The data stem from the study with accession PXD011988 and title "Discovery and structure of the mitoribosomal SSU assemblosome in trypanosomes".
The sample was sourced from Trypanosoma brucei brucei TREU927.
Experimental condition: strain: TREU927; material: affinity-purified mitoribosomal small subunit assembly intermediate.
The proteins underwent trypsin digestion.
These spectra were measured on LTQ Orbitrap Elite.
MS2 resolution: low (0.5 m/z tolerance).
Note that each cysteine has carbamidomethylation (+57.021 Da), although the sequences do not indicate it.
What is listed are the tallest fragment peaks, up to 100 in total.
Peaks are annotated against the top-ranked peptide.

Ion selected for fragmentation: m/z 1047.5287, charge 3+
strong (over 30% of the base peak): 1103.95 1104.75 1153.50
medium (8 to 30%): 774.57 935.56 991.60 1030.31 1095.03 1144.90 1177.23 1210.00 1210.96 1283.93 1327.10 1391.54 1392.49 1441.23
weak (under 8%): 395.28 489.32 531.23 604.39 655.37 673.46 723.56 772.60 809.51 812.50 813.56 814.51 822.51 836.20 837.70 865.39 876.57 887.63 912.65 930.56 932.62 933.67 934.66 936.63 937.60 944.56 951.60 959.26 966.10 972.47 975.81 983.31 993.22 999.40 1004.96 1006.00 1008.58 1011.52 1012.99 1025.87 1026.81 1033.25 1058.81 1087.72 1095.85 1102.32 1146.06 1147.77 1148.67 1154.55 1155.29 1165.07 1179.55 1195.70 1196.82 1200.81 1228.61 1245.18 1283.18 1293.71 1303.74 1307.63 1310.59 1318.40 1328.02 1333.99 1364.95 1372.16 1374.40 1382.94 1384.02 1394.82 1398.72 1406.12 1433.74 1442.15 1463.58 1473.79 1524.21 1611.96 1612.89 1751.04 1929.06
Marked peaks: 1103.95 is y19++, 1153.50 is y20++, 1210.00 is y21++, 935.56 is b8, 1144.90 is y20-NH3++, 1391.54 is y24++, 1327.10 is y23++, 1441.23 is y25++, 1095.03 is y19-NH3++ or y19-H2O++, 933.67 is y16++, 936.63 is b8 M+1, 1283.18 is y22++, 812.50 is y7, 489.32 is b4, 1751.04 is y15, 1195.70 is y10, 813.56 is y7 M+1, 1165.07 is b20++
Sequences that fit:
1) YPVESFIVPQDDNLSLQHFVSLHQEAK	very high
Formula: C143H214N36O44 | Monoisotopic mass: 3139.5615 Da | Mass error: +0.9 ppm | Bonds covered: 11 of 26 | Protein: EngB-type G domain-containing protein (Tb11.01.8760, Q380Y8)